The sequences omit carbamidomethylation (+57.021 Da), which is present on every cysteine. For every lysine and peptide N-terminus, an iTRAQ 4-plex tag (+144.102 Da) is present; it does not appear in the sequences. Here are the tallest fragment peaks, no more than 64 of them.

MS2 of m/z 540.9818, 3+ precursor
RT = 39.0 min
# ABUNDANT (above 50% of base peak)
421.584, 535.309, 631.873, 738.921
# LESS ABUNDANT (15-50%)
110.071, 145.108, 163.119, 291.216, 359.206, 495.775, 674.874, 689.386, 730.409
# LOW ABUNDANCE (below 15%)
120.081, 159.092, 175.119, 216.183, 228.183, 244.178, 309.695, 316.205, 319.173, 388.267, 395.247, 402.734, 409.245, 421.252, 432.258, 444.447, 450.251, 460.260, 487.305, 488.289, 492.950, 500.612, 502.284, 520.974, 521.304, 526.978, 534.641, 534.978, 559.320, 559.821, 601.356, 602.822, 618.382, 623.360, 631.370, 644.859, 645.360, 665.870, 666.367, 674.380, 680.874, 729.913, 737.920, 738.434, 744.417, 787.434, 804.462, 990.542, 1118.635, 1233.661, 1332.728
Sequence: VDKWWGNRK, confident, 99%
Mods: only the fixed ones; Chemical formula: C67[13C]9H117N20[15N]3O16; Monoisotopic mass: 1619.9262 Da; Cleavages seen: 6 of 8; Organism: Homo sapiens
Marked peaks: 291.216 (y1) | 618.382 (y4) | 309.695 (y4^2) | 804.462 (y5) | 402.734 (y5^2) | 990.542 (y6) | 495.775 (y6^2) | 631.873 (y7^2) | 421.584 (y7^3) | 689.386 (y8^2) | 244.178 (b1) | 359.206 (b2) | 316.205 (b3^2) | 409.245 (b4^2) | 502.284 (b5^2) | 665.870 (b8^2) | 601.356 (y4-NH3) | 787.434 (y5-NH3) | 623.360 (y7-NH3^2) | 680.874 (y8-NH3^2) | 216.183 (a1) | 534.978 (precursor-H2O^3) | 535.309 (precursor-NH3^3) | 645.360 (internal-KWW) | 159.092 (W immonium) | 145.108 (intact tag) | 666.367 (b8^2 iso1)

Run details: This one is from Homo sapiens. Sample details: strain: HCT116; material: cells; health: colorectal cancer; itraq mix: metastatic clone (116, 117) vs non-metastatic parent clone (114, 115). The enzyme used for digestion was trypsin. Analysis was carried out on LTQ Orbitrap Velos.